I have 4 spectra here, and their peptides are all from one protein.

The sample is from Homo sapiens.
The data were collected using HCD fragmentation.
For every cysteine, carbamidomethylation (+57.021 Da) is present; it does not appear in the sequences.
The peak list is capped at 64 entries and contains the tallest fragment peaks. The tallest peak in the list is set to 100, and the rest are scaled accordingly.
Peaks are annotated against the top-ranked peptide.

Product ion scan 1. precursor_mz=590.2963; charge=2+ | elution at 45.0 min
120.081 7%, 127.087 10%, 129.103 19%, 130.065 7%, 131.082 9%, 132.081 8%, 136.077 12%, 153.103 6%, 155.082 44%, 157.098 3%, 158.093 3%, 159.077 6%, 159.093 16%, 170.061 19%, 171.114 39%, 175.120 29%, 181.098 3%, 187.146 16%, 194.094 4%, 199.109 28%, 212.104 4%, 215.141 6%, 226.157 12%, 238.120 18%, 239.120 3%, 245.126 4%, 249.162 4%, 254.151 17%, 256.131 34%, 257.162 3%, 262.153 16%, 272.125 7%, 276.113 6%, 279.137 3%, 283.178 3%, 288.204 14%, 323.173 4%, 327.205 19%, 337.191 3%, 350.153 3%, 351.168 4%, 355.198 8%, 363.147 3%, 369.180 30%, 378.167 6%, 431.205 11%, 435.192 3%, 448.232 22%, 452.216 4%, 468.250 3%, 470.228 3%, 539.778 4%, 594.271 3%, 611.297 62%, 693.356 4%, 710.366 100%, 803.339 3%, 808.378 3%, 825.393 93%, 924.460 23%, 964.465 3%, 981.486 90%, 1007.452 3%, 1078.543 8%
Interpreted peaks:
175.12 → y1 +R
262.15 → y2 +S
448.23 → y3 +W
611.30 → y4 +Y
710.37 → y5 +V
825.39 → y6 +D
924.46 → y7 +V
981.49 → y8 +G
1078.54 → y9 +P
539.78 → y9++
199.11 → b2 +TP
256.13 → b3 +G
355.20 → b4 +V
470.23 → b5 +D
158.09 → y1-NH3
245.13 → y2-NH3
431.21 → y3-NH3
594.27 → y4-NH3
964.47 → y8-NH3
181.10 → b2-H2O
238.12 → b3-H2O
337.19 → b4-H2O
452.22 → b5-H2O
171.11 → a2
327.21 → a4
127.09 → int(PG-CO)
129.10 → int(GV-CO)
155.08 → int(PG)
157.10 → int(GV)
254.15 → int(PGV)
272.13 → int(GVD)
350.15 → int(YW)
369.18 → int(PGVD)
378.17 → int(DVY)
468.25 → int(PGVDV)
136.08 → immonium Y
159.09 → immonium W
Candidate peptides:
* TPGVDVYWSR	firm, 99%

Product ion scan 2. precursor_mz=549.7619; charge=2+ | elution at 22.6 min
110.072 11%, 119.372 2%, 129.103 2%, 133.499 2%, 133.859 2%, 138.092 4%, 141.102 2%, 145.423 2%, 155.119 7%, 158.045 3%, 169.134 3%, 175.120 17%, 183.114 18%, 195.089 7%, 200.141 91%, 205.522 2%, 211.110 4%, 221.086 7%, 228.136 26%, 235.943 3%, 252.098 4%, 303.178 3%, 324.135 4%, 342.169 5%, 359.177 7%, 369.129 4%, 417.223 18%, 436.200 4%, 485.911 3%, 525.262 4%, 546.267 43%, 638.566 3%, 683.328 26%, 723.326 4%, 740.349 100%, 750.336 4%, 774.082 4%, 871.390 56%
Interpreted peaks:
175.12 → y1 +R
303.18 → y2 +Q
417.22 → y3 +N
546.27 → y4 +E
683.33 → y5 +H
342.17 → y5++
740.35 → y6 +G
871.39 → y7 +M
436.20 → y7++
228.14 → b2 +NL
359.18 → b3 +M
723.33 → y6-NH3
211.11 → b2-NH3
200.14 → a2
195.09 → int(GH)
324.14 → int(GHE)
110.07 → immonium H
Candidate peptides:
* NLMGHENQR	firm, 99%

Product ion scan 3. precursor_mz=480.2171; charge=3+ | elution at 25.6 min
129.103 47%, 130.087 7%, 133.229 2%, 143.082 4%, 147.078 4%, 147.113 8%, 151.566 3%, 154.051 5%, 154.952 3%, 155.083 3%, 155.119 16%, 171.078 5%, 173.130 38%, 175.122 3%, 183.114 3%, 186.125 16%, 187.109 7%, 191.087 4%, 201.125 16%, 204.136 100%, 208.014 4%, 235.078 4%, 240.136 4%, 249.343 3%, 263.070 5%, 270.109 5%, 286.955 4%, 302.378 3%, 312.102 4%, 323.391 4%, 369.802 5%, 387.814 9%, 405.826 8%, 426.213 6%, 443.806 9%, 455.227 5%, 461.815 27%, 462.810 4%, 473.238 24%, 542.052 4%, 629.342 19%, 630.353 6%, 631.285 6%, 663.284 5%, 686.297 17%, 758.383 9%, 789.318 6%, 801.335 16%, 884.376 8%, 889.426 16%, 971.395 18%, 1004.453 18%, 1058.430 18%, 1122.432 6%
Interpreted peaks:
147.11 → y1 +K
204.14 → y2 +G
473.24 → y5 +PGD
629.34 → y6 +R
758.38 → y7 +E
889.43 → y8 +M
1004.45 → y9 +D
663.28 → y12++ +SSM[Oxidation]
201.13 → b2 +IS
129.10 → y1-H2O
130.09 → y1-NH3
186.13 → y2-H2O
187.11 → y2-NH3
455.23 → y5-H2O
631.29 → y12-CH4SO++
183.11 → b2-H2O
173.13 → a2
155.08 → int(PG)
235.08 → int(SM[Oxidation])
263.07 → int(M[Oxidation]D)
270.11 → int(PGD)
426.21 → int(RPGD)
Candidate peptides:
* ISSM[Oxidation]DMERPGDGK	firm, 99%

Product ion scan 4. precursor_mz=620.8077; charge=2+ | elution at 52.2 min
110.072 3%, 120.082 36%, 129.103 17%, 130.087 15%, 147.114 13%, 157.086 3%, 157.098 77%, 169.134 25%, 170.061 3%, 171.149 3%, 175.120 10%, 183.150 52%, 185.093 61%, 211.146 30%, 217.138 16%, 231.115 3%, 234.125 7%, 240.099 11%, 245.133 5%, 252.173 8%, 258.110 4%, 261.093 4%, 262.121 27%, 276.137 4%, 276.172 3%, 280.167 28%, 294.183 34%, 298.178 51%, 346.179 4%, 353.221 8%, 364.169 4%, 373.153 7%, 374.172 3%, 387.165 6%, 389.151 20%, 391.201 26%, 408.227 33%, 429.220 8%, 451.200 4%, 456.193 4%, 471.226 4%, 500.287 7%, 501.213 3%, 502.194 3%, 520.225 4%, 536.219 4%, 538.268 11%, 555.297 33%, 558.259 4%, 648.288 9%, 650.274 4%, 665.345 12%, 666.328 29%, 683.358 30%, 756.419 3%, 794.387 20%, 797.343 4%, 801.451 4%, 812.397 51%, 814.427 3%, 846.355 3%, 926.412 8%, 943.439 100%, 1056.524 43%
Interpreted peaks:
147.11 → y1 +K
294.18 → y2 +F
408.23 → y3 +N
555.30 → y4 +F
683.36 → y5 +Q
812.40 → y6 +E
943.44 → y7 +M
1056.52 → y8 +I
185.09 → b2 +SP
298.18 → b3 +I
429.22 → b4 +M
558.26 → b5 +E
129.10 → y1-H2O
130.09 → y1-NH3
276.17 → y2-H2O
391.20 → y3-NH3
538.27 → y4-NH3
666.33 → y5-NH3
794.39 → y6-H2O
926.41 → y7-NH3
280.17 → b3-H2O
157.10 → a2
183.15 → int(PI-CO)
211.15 → int(PI)
217.14 → int(IM-CO)
234.13 → int(FN-CO)
240.10 → int(EQ-H2O)
245.13 → int(IM)
258.11 → int(EQ)
261.09 → int(ME)
262.12 → int(FN)
276.14 → int(QF)
389.15 → int(MEQ)
536.22 → int(MEQF)
120.08 → immonium F
Candidate peptides:
* SPIMEQFNFK	firm, 99%

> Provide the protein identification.
Frizzled-10 (FZD10, Q9ULW2).

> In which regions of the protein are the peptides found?
ISSMDMERPGDGK (21-33), NLMGHENQR (54-62), SPIMEQFNFK (118-127), TPGVDVYWSR (212-221).

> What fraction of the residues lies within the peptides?
Out of 581 residues, 42; that is 7%.